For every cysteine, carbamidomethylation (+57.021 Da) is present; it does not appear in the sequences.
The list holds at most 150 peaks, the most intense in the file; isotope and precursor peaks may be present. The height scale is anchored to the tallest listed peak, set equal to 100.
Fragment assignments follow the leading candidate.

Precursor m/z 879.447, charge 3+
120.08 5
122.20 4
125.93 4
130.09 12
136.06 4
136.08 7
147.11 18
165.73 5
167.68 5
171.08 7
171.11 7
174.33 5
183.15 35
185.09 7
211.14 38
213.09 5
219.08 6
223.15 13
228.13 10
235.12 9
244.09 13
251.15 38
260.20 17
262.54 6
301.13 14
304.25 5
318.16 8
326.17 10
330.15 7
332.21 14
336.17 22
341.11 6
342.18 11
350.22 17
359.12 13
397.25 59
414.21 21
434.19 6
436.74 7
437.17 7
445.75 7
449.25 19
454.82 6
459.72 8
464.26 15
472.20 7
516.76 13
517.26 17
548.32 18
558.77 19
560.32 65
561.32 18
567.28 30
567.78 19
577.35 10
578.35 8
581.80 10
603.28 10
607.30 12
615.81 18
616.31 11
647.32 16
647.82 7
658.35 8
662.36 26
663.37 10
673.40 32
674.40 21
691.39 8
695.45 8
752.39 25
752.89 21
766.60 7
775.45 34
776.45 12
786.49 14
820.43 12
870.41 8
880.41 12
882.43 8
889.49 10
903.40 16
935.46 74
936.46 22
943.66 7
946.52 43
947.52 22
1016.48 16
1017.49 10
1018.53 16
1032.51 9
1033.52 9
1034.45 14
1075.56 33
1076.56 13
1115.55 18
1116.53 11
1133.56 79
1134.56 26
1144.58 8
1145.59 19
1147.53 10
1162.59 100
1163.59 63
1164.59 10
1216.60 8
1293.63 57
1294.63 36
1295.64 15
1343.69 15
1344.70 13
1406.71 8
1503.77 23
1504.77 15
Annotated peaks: y1+ 147.11, y2+ 260.20, y3+ 397.25, y4+ 560.32, y5+ 673.40, y6+ 786.49, y7+ 946.52, y8+ 1075.56, y9+ 1162.59, y9++ 581.80, y10+ 1293.63, y10++ 647.32, y11+ 1406.71, y12+ 1503.77, y12++ 752.39, b3+ 336.17, b4+ 449.25, b5+ 548.32, b6+ 662.36, b7+ 775.45, b8+ 889.49, b9+ 1018.53, b10+ 1133.56, b10++ 567.28, b11++ 615.81, b12+ 1343.69, y1-NH3+ 130.09, y9-H2O+ 1144.58, b3-H2O+ 318.16, b8-NH3++ 436.74, b10-H2O+ 1115.55, b10-NH3+ 1116.53, b10-NH3++ 558.77, b11-NH3++ 607.30, a2+ 171.11, int. PL-CO 183.15, int. DP-CO 185.09, int. PL 211.14, int. DP 213.09, int. MS 219.08, int. HL-CO 223.15, int. NL 228.13, int. PH 235.12, int. NE 244.09, int. HL 251.15, int. YH 301.13, int. DPL 326.17, int. NED-H2O 341.11, int. PLM 342.18, int. HLV 350.22, int. NED 359.12, int. LYH 414.21, int. HLVN 464.26, int. LNED 472.20, int. PHLVNL 674.40, Imm-Y 136.08, y4+ isotope 561.32, b10++ isotope 567.78, b11++ isotope 616.31, y10++ isotope 647.82, b6+ isotope 663.37, y12++ isotope 752.89, b7+ isotope 776.45, y7+ isotope 947.52, y8+ isotope 1076.56, b10+ isotope 1134.56, y9+ isotope 1163.59, y9+ 2nd isotope 1164.59, y10+ isotope 1294.63, y10+ 2nd isotope 1295.64, b12+ isotope 1344.70, y12+ isotope 1504.77
Peptide matches: {"TPHLVNLNEDPLMSECLLYHIK": "very high, 99%"}
Mods: only the fixed ones; Chemical formula: C117H186N30O35S2; Cleavages seen: 19 of 21; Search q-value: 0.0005; Organism: Homo sapiens; Residues the ladder does not order: T1-H3

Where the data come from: The protease here was trypsin. Spectra were acquired on Orbitrap Fusion.